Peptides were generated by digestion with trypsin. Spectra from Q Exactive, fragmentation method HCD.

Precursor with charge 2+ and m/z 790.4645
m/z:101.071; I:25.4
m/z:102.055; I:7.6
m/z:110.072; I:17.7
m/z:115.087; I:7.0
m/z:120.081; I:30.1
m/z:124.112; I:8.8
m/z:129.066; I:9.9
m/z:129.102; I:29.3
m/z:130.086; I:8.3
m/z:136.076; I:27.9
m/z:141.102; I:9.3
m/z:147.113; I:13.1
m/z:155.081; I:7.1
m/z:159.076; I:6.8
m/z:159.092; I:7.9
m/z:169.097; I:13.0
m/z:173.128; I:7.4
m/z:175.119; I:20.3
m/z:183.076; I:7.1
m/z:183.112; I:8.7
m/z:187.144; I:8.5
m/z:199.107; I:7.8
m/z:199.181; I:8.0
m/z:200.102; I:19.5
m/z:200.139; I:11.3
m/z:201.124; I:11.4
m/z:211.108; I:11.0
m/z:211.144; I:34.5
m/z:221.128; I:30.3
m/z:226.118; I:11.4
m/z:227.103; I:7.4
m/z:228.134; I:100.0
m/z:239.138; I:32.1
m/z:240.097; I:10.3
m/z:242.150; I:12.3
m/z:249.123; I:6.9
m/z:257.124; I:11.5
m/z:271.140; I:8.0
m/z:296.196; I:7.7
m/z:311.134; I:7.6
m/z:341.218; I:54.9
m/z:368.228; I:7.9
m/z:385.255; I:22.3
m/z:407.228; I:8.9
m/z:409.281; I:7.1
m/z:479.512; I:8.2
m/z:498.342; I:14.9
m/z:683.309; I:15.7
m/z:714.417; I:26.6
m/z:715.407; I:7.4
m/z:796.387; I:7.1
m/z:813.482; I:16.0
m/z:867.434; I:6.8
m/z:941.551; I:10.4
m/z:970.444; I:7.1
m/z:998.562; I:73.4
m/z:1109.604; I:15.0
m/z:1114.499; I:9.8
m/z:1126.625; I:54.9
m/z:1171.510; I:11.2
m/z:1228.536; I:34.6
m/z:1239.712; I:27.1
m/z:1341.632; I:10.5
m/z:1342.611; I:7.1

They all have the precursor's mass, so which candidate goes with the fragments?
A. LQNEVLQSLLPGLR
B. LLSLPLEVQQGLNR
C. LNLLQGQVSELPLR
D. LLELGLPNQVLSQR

Answer C: LNLLQGQVSELPLR.

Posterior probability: 0.99
Ion assignments: 175.119 (y1), 385.255 (y3), 498.342 (y4), 714.417 (y6), 813.482 (y7), 998.562 (y9), 1126.625 (y10), 1239.712 (y11), 228.134 (b2), 341.218 (b3), 368.228 (y3-NH3), 1109.604 (y10-NH3), 211.108 (b2-NH3), 200.139 (a2), 211.144 (LP internal), 242.150 (LQ internal), 101.071 (immonium Q), 102.055 (immonium E)